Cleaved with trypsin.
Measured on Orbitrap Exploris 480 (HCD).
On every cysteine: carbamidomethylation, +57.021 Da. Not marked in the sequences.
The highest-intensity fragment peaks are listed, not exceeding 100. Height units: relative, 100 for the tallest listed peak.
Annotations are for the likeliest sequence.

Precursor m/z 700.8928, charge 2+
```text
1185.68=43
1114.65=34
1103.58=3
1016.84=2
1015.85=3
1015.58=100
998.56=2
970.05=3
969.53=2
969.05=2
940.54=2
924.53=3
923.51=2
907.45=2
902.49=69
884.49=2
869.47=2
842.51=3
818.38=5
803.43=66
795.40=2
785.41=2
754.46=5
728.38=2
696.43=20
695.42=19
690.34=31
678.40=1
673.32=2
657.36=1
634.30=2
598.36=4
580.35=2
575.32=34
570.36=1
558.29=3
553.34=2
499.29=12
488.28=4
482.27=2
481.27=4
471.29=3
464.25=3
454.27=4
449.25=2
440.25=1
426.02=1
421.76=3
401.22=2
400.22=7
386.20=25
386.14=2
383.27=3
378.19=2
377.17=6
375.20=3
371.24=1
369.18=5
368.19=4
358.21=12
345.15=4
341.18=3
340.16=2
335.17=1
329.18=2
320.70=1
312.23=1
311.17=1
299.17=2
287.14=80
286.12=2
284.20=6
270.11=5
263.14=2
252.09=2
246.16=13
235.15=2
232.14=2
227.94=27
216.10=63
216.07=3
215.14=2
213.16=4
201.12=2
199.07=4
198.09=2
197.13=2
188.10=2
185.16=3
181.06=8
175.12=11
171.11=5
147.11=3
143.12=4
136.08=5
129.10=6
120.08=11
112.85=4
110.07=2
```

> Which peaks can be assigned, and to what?
175.12 y1 +R, 246.16 y2 +A, 375.20 y3 +E, 488.28 y4 +L, 575.32 y5 +S, 690.34 y6 +D, 803.43 y7 +L, 902.49 y8 +V, 1015.58 y9 +L, 1114.65 y10 +V, 1185.68 y11 +A, 216.10 b2 +SQ, 287.14 b3 +A, 386.20 b4 +V, 499.29 b5 +L, 598.36 b6 +V, 558.29 y5-NH3, 673.32 y6-NH3, 785.41 y7-H2O, 884.49 y8-H2O, 998.56 y9-NH3, 198.09 b2-H2O, 199.07 b2-NH3, 270.11 b3-NH3, 368.19 b4-H2O, 369.18 b4-NH3, 481.27 b5-H2O, 482.27 b5-NH3, 188.10 a2, 358.21 a4, 471.29 a5, 143.12 int(AV-CO), 171.11 int(AV), 185.16 int(VL-CO), 201.12 int(SL), 213.16 int(VL), 284.20 int(AVL), 299.17 int(QAV), 312.23 int(VLV), 383.27 int(AVLV)

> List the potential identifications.
SQAVLVLDSLEAR
P(correct): 0.99